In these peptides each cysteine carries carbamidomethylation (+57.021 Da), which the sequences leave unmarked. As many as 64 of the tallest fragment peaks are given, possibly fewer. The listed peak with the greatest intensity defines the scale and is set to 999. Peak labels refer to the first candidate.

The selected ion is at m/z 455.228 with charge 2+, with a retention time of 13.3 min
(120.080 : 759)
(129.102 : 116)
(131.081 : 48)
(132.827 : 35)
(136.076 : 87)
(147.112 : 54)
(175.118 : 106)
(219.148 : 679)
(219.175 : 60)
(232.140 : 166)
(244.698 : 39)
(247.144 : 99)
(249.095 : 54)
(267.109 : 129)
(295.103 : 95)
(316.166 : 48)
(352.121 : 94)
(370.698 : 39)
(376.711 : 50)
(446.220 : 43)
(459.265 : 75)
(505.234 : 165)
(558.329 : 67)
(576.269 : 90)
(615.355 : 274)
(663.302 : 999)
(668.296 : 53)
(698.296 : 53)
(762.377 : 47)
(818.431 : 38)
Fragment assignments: 663.302: y7; 120.080: imm. F; 219.148: a2; 232.140: y2; 505.234: y5; 175.118: y1; 247.144: b2; 576.269: y6; 316.166: b3-H2O; 762.377: y8; 446.220: parent-H2O++
Peptide matches:
  FVSASADGR (prob. 90%)
Modifications: none | Formula: C38H60N12O14 | Calculated mass: 908.4352 Da | Protein match: WD_REPEATS_REGION domain-containing protein (rbc-2, Q9BL05) | Position in protein: 88-96 | Organism: Caenorhabditis elegans | Measured neutral mass: 908.441 Da

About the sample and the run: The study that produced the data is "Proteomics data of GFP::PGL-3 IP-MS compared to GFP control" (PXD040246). The sample material stems from Caenorhabditis elegans. Sample details: material: embryos; treatment: heat stress (26 °C); extract: GFP-Trap immunoprecipitation. Digestion was done with trypsin. Instrument = Orbitrap Exploris 480; fragmentation = HCD.